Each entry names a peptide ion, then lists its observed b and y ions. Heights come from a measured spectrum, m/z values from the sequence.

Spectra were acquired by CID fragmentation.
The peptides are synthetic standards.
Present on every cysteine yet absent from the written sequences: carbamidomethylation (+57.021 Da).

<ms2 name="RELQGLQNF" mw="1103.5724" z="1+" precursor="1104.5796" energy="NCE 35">
<mz>399.2350 408.1878 521.2719 527.2936 578.2933 584.3151 697.3992 706.3519 819.4359 825.4577 939.5007 948.4785</mz>
<RelativeIntensity>8 1 2 11 2 10 19 2 6 39 100 2</RelativeIntensity>
<assignment>"b3+" "y3+" "y4+" "b4+" "y5+" "b5+" "b6+" "y6+" "y7+" "b7+" "b8+" "y8+"</assignment>
</ms2>

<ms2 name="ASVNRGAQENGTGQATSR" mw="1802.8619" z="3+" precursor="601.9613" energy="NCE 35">
<mz>175.1190 182.1030 258.1448 262.1510 264.6481 281.6508 310.1616 328.6774 360.6854 363.1987 372.1878 389.1961 392.7067 434.2358 446.2176 457.2279 510.7389 514.2494 528.2889 542.7601 562.2944 574.7682 585.3104 593.2840 610.2867 619.3158 621.7947 638.7974 656.3475 685.8240 716.8480 720.3635 721.3426 771.8664 773.8694 777.3849 784.4060 815.3824 823.4037 866.9197 891.4279 913.4486 1020.4705 1027.4916 1084.5131 1148.5291 1185.5607 1242.5822</mz>
<RelativeIntensity>1 1 3 13 1 2 3 1 10 29 3 5 13 46 8 31 10 48 11 25 28 17 28 40 1 100 12 5 21 20 4 24 29 16 17 34 21 11 11 1 14 14 6 8 3 1 1 1</RelativeIntensity>
<assignment>"y1+" "y3++" "b3+" "y2+" "b5++" "y5++" "y6++" "b7++" "y7++" "y3+" "b4+" "y8++" "b8++" "y4+" "y9++" "b9++" "y10++" "b10++" "b5+" "b11++" "y5+" "y11++" "b6+" "b12++" "y12++" "y6+" "b13++" "y13++" "b7+" "b14++" "y14++" "y7+" "b15++" "b16++" "y15++" "y8+" "b8+" "b17++" "y16++" "y17++" "y9+" "b9+" "y10+" "b10+" "b11+" "y11+" "b12+" "b13+"</assignment>
</ms2>

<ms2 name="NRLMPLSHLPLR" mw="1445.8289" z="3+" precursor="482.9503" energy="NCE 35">
<mz>175.1190 193.1315 249.6736 258.1416 271.1513 288.2030 306.6679 318.2030 361.7190 363.2100 384.2354 385.2558 406.7260 418.2610 466.7874 475.2555 498.3398 515.2759 531.7975 532.3077 580.3239 588.8497 612.3286 635.3987 636.8659 722.4308 725.4127 812.4447 835.5148 932.5676 949.5037 1062.5876 1063.6082</mz>
<RelativeIntensity>7 1 1 1 2 1 9 29 18 3 5 100 6 1 29 39 57 32 24 20 2 4 1 20 10 21 23 32 2 1 3 1 1</RelativeIntensity>
<assignment>"y1+" "y3++" "y4++" "b4++" "b2+" "y2+" "b5++" "y5++" "y6++" "b6++" "b3+" "y3+" "b7++" "y7++" "y8++" "b8++" "y4+" "b4+" "b9++" "y9++" "b10++" "y10++" "b5+" "y5+" "b11++" "y6+" "b6+" "b7+" "y7+" "y8+" "b8+" "b9+" "y9+"</assignment>
</ms2>

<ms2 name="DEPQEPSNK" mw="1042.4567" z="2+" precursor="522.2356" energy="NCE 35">
<mz>147.1128 223.1239 245.0768 261.1557 342.1296 348.1878 400.2009 445.2405 470.1881 574.2831 599.2308 696.2835 702.3417 783.3156 799.3945 897.3585 928.4371</mz>
<RelativeIntensity>1 1 7 1 1 1 100 11 3 4 9 1 2 1 21 1 1</RelativeIntensity>
<assignment>"y1+" "y4++" "b2+" "y2+" "b3+" "y3+" "y7++" "y4+" "b4+" "y5+" "b5+" "b6+" "y6+" "b7+" "y7+" "b8+" "y8+"</assignment>
</ms2>

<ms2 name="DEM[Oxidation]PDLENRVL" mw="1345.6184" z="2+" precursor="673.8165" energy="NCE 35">
<mz>231.1703 245.0768 315.6821 372.2242 387.2714 392.1122 478.2640 489.1650 501.3144 551.7817 558.7349 604.1919 608.2692 630.3569 717.2760 743.4410 846.3186 858.4680 955.5208 960.3615 1102.5562 1116.4626 1215.5310</mz>
<RelativeIntensity>2 2 1 1 4 26 3 1 14 49 18 3 94 17 10 7 9 2 100 2 5 8 1</RelativeIntensity>
<assignment>"y2+" "b2+" "y5++" "y6++" "y3+" "b3+" "y8++" "b4+" "y4+" "y9++" "b9++" "b5+" "b10++" "y5+" "b6+" "y6+" "b7+" "y7+" "y8+" "b8+" "y9+" "b9+" "b10+"</assignment>
</ms2>

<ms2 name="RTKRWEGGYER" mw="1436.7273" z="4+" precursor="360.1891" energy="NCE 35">
<mz>129.4219 152.5844 175.1190 181.4556 234.1161 243.4820 258.1561 262.6268 271.6797 291.1375 304.1616 305.5034 324.5105 351.5018 355.6588 364.7194 386.2510 394.2001 421.8792 429.2407 448.6985 457.7514 467.2249 486.2621 524.2463 526.7490 542.3521 567.7938 581.2678 632.3151 641.3204 710.3104</mz>
<RelativeIntensity>4 1 30 1 21 2 3 9 17 11 100 14 17 23 38 5 5 2 21 15 11 23 29 74 15 4 2 17 7 1 1 1</RelativeIntensity>
<assignment>"b3+++" "y2++" "y1+" "b4+++" "y3++" "b5+++" "b2+" "y4++" "b4++" "y5++" "y2+" "b7+++" "b8+++" "y8+++" "y6++" "b5++" "b3+" "y9+++" "b10+++" "b6++" "y7++" "b7++" "y3+" "b8++" "y4+" "y8++" "b4+" "b9++" "y5+" "b10++" "y10++" "y6+"</assignment>
</ms2>

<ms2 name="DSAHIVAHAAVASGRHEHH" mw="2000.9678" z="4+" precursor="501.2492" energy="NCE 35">
<mz>147.0715 156.0768 187.0839 203.0663 206.0848 239.1176 258.1248 274.1034 280.1222 287.1354 293.1357 301.4875 312.1610 325.1665 358.1728 358.1893 367.5163 391.1954 410.8790 411.1623 416.2090 422.1783 430.1995 436.8817 451.7276 460.5607 465.7181 481.9199 487.2462 493.5835 515.2523 524.2463 527.6062 531.2782 536.7803 550.7709 559.2372 570.6204 572.2989 576.9645 586.2894 615.8149 629.6542 644.3256 654.8188 690.3374 694.3519 715.3383 722.3762 739.8716 772.3597 790.9056 796.4136 831.4108 855.4269 859.3918 900.4617 902.4479 930.4289 973.4850 1029.4973 1072.5535 1100.5344 1143.5906 1171.5715 1287.6440</mz>
<RelativeIntensity>1 30 1 4 1 1 3 1 5 1 6 2 1 1 12 12 2 7 18 18 100 7 14 41 82 18 54 24 43 16 23 16 12 46 24 66 7 51 14 75 83 8 9 7 7 16 34 1 6 18 2 7 13 4 30 2 1 1 2 1 1 1 1 1 1 1</RelativeIntensity>
<assignment>"y2++" "y1+" "y4+++" "b2+" "b4++" "y5+++" "y6+++" "b3+" "y4++" "y7+++" "y2+" "b9+++" "b6++" "b10+++" "y5++" "b11+++" "y10+++" "y11+++" "b13+++" "b4+" "b8++" "y3+" "y7++" "y12+++" "b9++" "y13+++" "y8++" "b15+++" "b10++" "y14+++" "y9++" "b5+" "b16+++" "y15+++" "b11++" "y10++" "y4+" "b17+++" "b12++" "y16+++" "y11++" "b13++" "y18+++" "b14++" "y12++" "y13++" "b7+" "y5+" "b15++" "y14++" "y6+" "b16++" "y15++" "b8+" "b17++" "y7+" "y17++" "b9+" "y8+" "b10+" "y9+" "b11+" "y10+" "b12+" "y11+" "b14+"</assignment>
</ms2>

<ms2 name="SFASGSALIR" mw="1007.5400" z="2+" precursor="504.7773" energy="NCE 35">
<mz>175.1190 235.1077 280.1818 288.2030 306.1448 352.2085 387.7271 393.1768 401.2871 450.1983 461.2613 472.3242 537.2303 559.3562 608.2675 616.3777 703.4097 721.3515 774.4468 834.4356 921.5153</mz>
<RelativeIntensity>4 41 1 10 21 1 7 14 9 4 3 9 3 10 4 35 55 6 100 7 1</RelativeIntensity>
<assignment>"y1+" "b2+" "y5++" "y2+" "b3+" "y7++" "y8++" "b4+" "y3+" "b5+" "y9++" "y4+" "b6+" "y5+" "b7+" "y6+" "y7+" "b8+" "y8+" "b9+" "y9+"</assignment>
</ms2>

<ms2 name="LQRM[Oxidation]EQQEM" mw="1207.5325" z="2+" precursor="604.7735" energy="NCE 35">
<mz>242.1499 273.1469 279.1009 337.6682 398.2510 401.6974 407.1595 465.7267 530.2480 535.2181 545.2864 548.2315 664.2607 674.3290 802.3876 811.2961 930.4462 967.3972 1059.4888 1095.4558</mz>
<RelativeIntensity>6 1 4 1 6 3 6 19 100 4 5 4 1 12 28 3 31 15 2 1</RelativeIntensity>
<assignment>"b2+" "b4++" "y2+" "b5++" "b3+" "b6++" "y3+" "b7++" "b8++" "y4+" "b4+" "y8++" "y5+" "b5+" "b6+" "y6+" "b7+" "y7+" "b8+" "y8+"</assignment>
</ms2>

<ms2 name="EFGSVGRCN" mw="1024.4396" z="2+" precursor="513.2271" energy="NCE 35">
<mz>277.1183 293.0914 303.1448 334.1397 346.6609 367.1850 375.1716 421.1718 447.2003 448.7058 449.1925 506.2140 520.2402 577.2617 605.2824 692.3145 733.3628 749.3359 893.3934 896.4043</mz>
<RelativeIntensity>4 7 2 1 3 1 12 2 4 2 7 100 1 1 24 5 3 16 2 1</RelativeIntensity>
<assignment>"b2+" "y2+" "y5++" "b3+" "y6++" "b7++" "y7++" "b4+" "b8++" "y8++" "y3+" "y4+" "b5+" "b6+" "y5+" "y6+" "b7+" "y7+" "b8+" "y8+"</assignment>
</ms2>

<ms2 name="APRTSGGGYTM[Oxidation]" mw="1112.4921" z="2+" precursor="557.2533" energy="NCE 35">
<mz>166.0532 169.0972 267.1009 325.1983 342.6748 424.2065 426.2459 430.1642 473.2084 474.7303 487.1857 513.2780 521.7347 544.2072 570.2994 601.2286 627.3209 684.3423 688.2607 789.3083 847.4057 945.4095 948.4534 1042.4623</mz>
<RelativeIntensity>18 1 52 8 1 4 5 11 1 22 4 12 15 5 7 8 10 17 3 9 100 3 80 1</RelativeIntensity>
<assignment>"y1+" "b2+" "y2+" "b3+" "b8++" "b9++" "b4+" "y3+" "y9++" "b10++" "y4+" "b5+" "y10++" "y5+" "b6+" "y6+" "b7+" "b8+" "y7+" "y8+" "b9+" "y9+" "b10+" "y10+"</assignment>
</ms2>

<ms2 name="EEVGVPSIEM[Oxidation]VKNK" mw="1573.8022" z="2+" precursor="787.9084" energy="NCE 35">
<mz>259.0925 261.1557 358.1609 389.2507 415.1823 439.2442 488.3191 514.2507 531.2866 580.8208 609.3315 611.3035 635.3545 657.8341 658.8658 698.3356 714.8556 723.3871 764.3971 811.4196 877.4811 940.4622 964.5132 1061.5659 1087.4976 1160.6344 1186.5660 1217.6559 1314.6610 1316.7242 1428.7039 1445.7668</mz>
<RelativeIntensity>2 1 2 1 6 1 1 13 11 2 5 1 2 1 15 1 1 4 5 1 2 1 2 100 1 1 1 4 1 1 1 1</RelativeIntensity>
<assignment>"b2+" "y2+" "b3+" "y3+" "b4+" "y7++" "y4+" "b5+" "y9++" "y10++" "y11++" "b6+" "y5+" "b12++" "y12++" "b7+" "b13++" "y13++" "y6+" "b8+" "y7+" "b9+" "y8+" "y9+" "b10+" "y10+" "b11+" "y11+" "b12+" "y12+" "b13+" "y13+"</assignment>
</ms2>